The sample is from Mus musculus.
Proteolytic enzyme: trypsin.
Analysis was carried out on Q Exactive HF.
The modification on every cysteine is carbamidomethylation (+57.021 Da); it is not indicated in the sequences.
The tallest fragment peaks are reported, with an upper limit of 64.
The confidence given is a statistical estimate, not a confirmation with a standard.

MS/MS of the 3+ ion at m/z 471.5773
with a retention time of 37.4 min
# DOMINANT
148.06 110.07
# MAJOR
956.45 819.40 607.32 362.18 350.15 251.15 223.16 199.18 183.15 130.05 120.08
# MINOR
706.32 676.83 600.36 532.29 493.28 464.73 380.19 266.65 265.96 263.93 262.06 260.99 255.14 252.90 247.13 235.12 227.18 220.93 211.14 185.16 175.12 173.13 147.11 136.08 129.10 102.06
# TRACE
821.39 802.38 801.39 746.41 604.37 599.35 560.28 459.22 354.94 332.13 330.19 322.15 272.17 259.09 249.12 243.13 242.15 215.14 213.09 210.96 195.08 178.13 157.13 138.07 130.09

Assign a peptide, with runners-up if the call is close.
1. HLEINPDHPIVE [0.99]

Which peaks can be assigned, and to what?
102.06 E immonium, 110.07 H immonium, 130.05 y1-H2O, 148.06 y1, 183.15 int. PI-CO, 211.14 int. PI, 213.09 int. PD, 215.14 int. LE-CO, 223.16 a2, 235.12 int. HP, 243.13 int. LE, 247.13 y2, 251.15 b2, 350.15 int. PDH, 362.18 b3-H2O, 380.19 b3, 493.28 b4, 560.28 int. PDHPI, 607.32 b5, 801.39 b7-H2O, 802.38 b7-NH3, 819.40 b7

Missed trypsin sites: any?
None present.

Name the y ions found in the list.
y1 and y2.